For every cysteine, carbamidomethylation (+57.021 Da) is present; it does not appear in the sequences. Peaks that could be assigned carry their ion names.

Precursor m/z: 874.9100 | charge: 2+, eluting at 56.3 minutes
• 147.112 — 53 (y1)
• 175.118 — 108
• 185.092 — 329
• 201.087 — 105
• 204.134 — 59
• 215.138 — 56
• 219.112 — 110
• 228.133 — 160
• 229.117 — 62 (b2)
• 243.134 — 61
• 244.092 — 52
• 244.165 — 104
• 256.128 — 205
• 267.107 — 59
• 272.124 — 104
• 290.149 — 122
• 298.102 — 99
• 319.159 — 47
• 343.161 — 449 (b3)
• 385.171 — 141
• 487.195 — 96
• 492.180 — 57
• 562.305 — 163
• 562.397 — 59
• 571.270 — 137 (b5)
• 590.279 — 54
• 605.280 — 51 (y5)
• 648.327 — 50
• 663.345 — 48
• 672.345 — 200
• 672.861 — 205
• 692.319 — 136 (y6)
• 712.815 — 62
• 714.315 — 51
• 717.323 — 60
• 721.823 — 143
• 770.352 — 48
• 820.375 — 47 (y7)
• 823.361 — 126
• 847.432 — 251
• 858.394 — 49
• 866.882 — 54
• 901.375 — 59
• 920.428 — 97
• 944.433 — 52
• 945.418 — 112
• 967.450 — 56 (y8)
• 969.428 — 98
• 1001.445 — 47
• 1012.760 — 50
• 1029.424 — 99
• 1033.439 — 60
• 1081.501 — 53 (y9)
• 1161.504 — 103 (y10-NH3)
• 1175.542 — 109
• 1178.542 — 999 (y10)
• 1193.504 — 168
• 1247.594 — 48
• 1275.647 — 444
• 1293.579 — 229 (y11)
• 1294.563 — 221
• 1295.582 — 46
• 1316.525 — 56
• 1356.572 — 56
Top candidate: LDNLDPNFQSDQQSK (99%)
Elemental formula: C73H113N21O29 | Precursor mass error: +2.4 ppm | Share of listed intensity explained: 30% | Cleavages seen: 10 of 14 | Species: Homo sapiens | Measured neutral mass: 1747.805 Da | Order not fixed by the main ion series: L1-D2, D11-S14

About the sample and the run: Organism(s): Homo sapiens. Conditions of this sample: strain: NB4; material: cells; medium: RPMI-1640; method: label-free nanoLC-MS/MS, Q Exactive, Top10 HCD. Fragmentation used: HCD.